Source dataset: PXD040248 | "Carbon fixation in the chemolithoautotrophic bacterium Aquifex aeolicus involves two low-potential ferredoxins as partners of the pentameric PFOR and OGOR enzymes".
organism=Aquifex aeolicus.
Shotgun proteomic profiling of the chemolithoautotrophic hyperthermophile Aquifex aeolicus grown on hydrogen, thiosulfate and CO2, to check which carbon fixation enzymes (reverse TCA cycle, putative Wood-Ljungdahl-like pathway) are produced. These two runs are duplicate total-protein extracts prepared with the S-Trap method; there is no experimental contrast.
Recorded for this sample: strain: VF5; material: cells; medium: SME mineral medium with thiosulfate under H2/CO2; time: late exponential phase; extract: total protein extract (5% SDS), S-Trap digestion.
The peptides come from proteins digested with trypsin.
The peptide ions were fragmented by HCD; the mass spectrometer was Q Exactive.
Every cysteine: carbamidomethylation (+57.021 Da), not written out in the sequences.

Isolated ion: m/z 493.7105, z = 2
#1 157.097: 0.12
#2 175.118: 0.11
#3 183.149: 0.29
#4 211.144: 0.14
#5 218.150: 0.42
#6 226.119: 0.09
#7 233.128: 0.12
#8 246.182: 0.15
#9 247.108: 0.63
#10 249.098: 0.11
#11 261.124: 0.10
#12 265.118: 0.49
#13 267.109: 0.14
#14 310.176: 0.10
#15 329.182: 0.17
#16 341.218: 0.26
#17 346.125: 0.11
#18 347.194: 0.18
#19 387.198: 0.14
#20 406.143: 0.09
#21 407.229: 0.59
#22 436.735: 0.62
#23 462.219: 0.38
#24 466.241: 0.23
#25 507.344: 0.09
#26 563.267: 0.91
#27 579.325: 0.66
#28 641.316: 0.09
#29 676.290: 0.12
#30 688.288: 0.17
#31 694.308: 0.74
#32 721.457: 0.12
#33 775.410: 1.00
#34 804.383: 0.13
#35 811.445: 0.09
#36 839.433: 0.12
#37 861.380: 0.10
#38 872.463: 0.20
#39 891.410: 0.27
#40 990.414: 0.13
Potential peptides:
* EYMTDEAK (99%)
Share of listed intensity explained: 34%; Bonds covered: 5 of 7; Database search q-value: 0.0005; From protein: Ferredoxin oxidoreductase beta subunit (forB1, O67255); Protein positions: 267-274; Species: Aquifex aeolicus; Observed mass: 985.406 Da
Identified fragments: 218.150 is y2 | 347.194 is y3 | 462.219 is y4 | 563.267 is y5 | 694.308 is y6 | 329.182 is y3-H2O | 676.290 is y6-H2O | 406.143 is b3-H2O | 265.118 is a2 | 346.125 is internal TDE